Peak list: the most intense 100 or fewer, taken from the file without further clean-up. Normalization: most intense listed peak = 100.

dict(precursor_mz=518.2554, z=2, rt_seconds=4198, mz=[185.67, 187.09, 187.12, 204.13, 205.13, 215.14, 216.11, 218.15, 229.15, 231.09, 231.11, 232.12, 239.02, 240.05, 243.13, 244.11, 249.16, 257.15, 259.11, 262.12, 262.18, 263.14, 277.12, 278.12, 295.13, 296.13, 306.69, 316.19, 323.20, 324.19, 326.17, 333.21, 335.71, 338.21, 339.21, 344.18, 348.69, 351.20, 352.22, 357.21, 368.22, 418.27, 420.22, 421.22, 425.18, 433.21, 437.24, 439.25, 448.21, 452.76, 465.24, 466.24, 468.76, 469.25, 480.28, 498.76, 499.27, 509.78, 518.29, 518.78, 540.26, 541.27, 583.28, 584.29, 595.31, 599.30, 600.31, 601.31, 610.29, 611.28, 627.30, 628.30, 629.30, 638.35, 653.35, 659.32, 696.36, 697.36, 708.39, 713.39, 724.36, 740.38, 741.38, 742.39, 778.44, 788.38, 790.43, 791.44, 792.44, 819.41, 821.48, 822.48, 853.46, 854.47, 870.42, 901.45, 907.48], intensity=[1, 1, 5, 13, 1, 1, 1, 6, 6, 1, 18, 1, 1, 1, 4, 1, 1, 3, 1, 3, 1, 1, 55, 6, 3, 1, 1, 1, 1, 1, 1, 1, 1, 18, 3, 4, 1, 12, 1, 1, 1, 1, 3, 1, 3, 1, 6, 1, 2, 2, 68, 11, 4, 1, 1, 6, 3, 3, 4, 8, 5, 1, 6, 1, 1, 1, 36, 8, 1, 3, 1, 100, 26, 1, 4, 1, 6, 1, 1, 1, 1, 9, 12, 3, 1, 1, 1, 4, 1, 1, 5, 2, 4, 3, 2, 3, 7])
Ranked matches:
#1 MYIYNFGK 0.90
Theoretical neutral mass: 1034.4895 Da
Precursor error: +6.5 ppm
Bond coverage: 4 of 7
Precursor neutral mass: 1034.496 Da
Peak assignments: 262.12 int(NF); 351.20 y3; 425.18 int(YNF); 448.21 y4-NH3; 465.24 y4; 466.24 y4 M+1; 611.28 y5-NH3; 628.30 y5; 629.30 y5 M+1; 724.36 y6-NH3; 741.38 y6; 742.39 y6 M+1

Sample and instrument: Source organism: Homo sapiens. Experimental condition: strain: BT-474; material: cultured breast cancer cells; extract: full proteome, hydrophilic strong anion exchange fractionation; fraction: 22. Fragmentation: HCD.